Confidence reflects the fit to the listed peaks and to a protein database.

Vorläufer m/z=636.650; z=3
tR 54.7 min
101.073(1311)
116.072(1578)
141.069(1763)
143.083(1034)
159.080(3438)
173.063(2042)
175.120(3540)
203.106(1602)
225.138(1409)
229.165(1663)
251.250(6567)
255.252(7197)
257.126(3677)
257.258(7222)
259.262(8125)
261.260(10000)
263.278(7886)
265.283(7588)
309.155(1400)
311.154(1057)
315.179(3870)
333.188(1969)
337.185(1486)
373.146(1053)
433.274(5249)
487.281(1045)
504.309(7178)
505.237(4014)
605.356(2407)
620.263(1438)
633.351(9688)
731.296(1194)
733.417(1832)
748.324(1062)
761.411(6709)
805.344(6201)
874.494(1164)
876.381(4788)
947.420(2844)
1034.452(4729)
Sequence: (+304.21)-QAEQLSAAGQDGDASR
Confidence in the match: 99%
Competing matches: none in contention
Explained intensity: 50%
Backbone bonds with an ion: 13 of 15
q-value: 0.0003
Protein's organism: Cricetulus griseus
Observed mass: 1906.928 Da
Order not shown by the fragments: G12-D13, A14-S15
What each peak is: 633.351 is b3+, 504.309 is b2+, 761.411 is b4+, 805.344 is y8+, 433.274 is b1+, 876.381 is y9+, 1034.452 is y11+, 505.237 is y5+, 315.179 is y3-H2O+, 257.126 is int(AGQ), 175.120 is y1+, 947.420 is y10+, 605.356 is a3+, 333.188 is y3+, 733.417 is a4+, 620.263 is y6+, 731.296 is y7-NH3+, 874.494 is b5+, 748.324 is y7+, 487.281 is b2-NH3+, 143.083 is int(AA)

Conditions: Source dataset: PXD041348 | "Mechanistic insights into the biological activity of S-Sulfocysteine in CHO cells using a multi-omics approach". The specimen is from Cricetulus griseus. Proteolytic enzyme: trypsin. Instrument: timsTOF Pro.